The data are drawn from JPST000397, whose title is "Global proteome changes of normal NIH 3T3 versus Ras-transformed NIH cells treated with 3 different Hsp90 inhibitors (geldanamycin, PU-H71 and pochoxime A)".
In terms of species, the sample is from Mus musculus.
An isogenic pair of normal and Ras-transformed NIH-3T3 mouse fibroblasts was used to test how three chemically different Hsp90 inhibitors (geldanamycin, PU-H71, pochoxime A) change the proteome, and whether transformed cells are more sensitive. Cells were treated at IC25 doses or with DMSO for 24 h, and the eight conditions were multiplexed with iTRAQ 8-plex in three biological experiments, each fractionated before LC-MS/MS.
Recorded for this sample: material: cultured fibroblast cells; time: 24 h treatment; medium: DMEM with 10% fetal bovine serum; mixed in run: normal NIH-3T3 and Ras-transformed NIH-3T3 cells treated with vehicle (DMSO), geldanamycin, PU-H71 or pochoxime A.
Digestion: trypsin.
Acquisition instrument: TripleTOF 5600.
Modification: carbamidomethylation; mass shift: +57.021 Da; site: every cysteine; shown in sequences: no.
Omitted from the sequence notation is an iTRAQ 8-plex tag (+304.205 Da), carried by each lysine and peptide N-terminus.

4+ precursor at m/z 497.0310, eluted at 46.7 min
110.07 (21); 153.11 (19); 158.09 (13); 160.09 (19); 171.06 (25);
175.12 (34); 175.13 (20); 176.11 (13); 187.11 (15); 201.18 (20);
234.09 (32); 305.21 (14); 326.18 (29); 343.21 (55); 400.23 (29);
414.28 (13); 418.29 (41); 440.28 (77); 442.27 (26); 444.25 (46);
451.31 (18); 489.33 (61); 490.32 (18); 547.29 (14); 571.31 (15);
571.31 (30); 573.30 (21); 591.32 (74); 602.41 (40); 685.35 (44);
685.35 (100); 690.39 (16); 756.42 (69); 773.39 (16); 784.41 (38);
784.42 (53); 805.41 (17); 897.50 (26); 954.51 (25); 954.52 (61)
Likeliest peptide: HENVIGLLDVFTPAR - 99%
Calculated monoisotopic mass: 1984.1049 Da
Precursor error: -5.0 ppm
Share of listed intensity explained: 54%
Backbone bonds with an ion: 12 of 14
Protein: Mitogen-activated protein kinase 14 (Mapk14, P47811)
Position in protein: 80-94
Stretches of unproven order: P13-A14
Peak labels: 685.35 b3, 591.32 y5, 756.42 a4, 954.52 b6, 343.21 y3, 784.42 b4, 444.25 y4, 175.12 y1, 571.31 b2, 326.18 y3-NH3, 442.27 b1, 897.50 b5, 110.07 immonium H, 573.30 y5-H2O, 805.41 y7, 690.39 y6, 414.28 a1, 158.09 y1-NH3